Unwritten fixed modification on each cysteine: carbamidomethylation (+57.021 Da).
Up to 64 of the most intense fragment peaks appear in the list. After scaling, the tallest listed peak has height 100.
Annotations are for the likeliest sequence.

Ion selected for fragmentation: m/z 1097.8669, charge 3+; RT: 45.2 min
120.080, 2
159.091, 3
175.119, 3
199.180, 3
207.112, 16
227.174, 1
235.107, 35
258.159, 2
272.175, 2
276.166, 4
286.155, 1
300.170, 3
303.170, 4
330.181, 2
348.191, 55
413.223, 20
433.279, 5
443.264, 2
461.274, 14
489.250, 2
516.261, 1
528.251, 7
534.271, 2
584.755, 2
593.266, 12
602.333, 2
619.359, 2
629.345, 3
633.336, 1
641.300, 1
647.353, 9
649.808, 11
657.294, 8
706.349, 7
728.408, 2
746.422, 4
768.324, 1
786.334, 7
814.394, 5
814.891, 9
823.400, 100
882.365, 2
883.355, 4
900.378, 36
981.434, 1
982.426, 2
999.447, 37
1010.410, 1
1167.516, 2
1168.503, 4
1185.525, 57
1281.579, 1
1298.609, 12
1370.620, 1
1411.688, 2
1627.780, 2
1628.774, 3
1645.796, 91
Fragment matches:
175.12,y1 +R
276.17,y2 +T
413.22,y3 +H
528.25,y4 +D
657.29,y5 +E
786.33,y6 +E
900.38,y7 +N
999.45,y8 +V
1185.53,y9 +W
593.27,y9^2
1298.61,y10 +I
649.81,y10^2
1411.69,y11 +L
706.35,y11^2
1645.80,y13 +SF
823.40,y13^2
768.32,y6-H2O
882.37,y7-H2O
883.36,y7-NH3
981.43,y8-H2O
982.43,y8-NH3
1167.52,y9-H2O
1168.50,y9-NH3
584.76,y9-NH3^2
1281.58,y10-NH3
641.30,y10-NH3^2
1627.78,y13-H2O
814.39,y13-H2O^2
1628.77,b13-H2O
814.89,b13-H2O^2
199.18,int LI-CO
207.11,int SF-CO
227.17,int LI
235.11,int SF
258.16,int WV-CO
272.18,int IW-CO
286.16,int WV
300.17,int IW
330.18,int SFL-H2O
348.19,int SFL
461.27,int SFLI
120.08,imm F
159.09,imm W
Peptide call: (+42.01)-WPDARGIWHNNEKSFLIWVNEEDHTR, 90%
Elemental formula: C149H211N43O43; Monoisotopic mass: 3290.5646 Da

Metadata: Derived from Homo sapiens. Fragmentation was done with HCD.